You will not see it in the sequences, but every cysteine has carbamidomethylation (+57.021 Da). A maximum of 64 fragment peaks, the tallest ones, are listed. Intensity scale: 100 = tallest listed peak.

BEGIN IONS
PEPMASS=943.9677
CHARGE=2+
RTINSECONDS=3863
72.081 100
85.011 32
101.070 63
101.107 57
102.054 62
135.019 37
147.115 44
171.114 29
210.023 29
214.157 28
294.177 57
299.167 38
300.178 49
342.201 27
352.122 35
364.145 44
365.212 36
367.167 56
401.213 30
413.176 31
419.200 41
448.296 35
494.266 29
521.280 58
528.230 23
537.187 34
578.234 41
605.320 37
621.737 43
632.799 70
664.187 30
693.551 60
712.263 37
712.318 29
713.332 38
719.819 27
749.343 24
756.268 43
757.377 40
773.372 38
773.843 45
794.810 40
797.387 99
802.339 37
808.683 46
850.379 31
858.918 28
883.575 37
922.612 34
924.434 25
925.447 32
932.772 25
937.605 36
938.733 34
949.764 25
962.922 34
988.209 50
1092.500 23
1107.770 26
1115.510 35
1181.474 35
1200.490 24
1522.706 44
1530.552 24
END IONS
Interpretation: VAQLFQEEERYEAFK, probability 0.90
Modified residues: none
Theoretical neutral mass: 1885.9210 Da
Error: -0.1 ppm
Bond coverage: 6 of 14
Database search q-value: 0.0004
Protein match: Fe3+-hydroxamate ABC transporter substrate-binding protein (HFX_1529, I3R4S6)
Position in protein: 214-228
Organism: Haloferax mediterranei
Precursor neutral mass: 1885.921 Da
Stretches of unproven order: V1-A2, L4-Y11
Matched peaks: 147.115 y1; 294.177 y2; 365.212 y3; 494.266 y4; 858.918 y13 2+; 171.114 b2; 299.167 b3; 1522.706 b12; 797.387 b13 2+; 925.447 y7-NH3; 72.081 immonium V; 101.070 immonium Q; 101.107 immonium K

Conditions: The sample was sourced from Haloferax mediterranei ATCC 33500. Sample conditions: strain: R-4 (ATCC 33500); material: membrane fraction (detergent micelles); genotype: wild type; treatment: anaerobic with 50 mM nitrate (denitrifying); time: 6 days anaerobic incubation; medium: 20% salt water with 0.5% yeast extract; extract: Triton X-100 solubilised membrane proteins; method: reversed-phase peptide LC, positive ESI QTOF, Auto MS/MS. For digestion, trypsin was used. Fragmentation was done with CID.